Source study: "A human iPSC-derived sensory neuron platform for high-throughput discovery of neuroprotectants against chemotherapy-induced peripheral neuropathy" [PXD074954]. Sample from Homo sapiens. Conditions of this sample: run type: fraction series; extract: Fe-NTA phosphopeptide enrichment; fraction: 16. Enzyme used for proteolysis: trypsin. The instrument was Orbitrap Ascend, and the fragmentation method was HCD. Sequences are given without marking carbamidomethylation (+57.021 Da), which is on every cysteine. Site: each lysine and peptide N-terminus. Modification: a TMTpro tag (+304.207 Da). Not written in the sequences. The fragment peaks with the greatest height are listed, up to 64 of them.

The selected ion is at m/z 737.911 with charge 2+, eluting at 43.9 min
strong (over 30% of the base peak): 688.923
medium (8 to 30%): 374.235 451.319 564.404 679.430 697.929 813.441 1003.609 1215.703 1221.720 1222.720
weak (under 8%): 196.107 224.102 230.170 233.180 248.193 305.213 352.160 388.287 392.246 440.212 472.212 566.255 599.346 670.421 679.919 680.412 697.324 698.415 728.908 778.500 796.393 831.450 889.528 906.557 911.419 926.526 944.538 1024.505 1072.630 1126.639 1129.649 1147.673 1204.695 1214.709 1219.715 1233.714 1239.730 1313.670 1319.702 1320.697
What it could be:
1) S[Phospho]PQVDIK (prob. 0.99)
Mods: phosphorylation on S1; Matched intensity: 60%; Protein: Protein AHNAK2 (AHNAK2, Q8IVF2); Position in protein: 3408-3414; Species: Homo sapiens; Neutral mass: 1473.807 Da; Order taken from the database: none
Fragment assignments: 305.213 (cleaved tag); 440.212 (int. PQVD); 451.319 (y1); 472.212 (b1); 564.404 (y2); 599.346 (b3-98); 679.430 (y3); 688.923 (prec-98^2+); 697.324 (b3); 698.415 (b4-98); 728.908 (prec-18^2+); 778.500 (y4); 796.393 (b4); 813.441 (b5-98); 889.528 (y5-17); 906.557 (y5); 911.419 (b5); 926.526 (b6-98); 1003.609 (y6); 1024.505 (b6)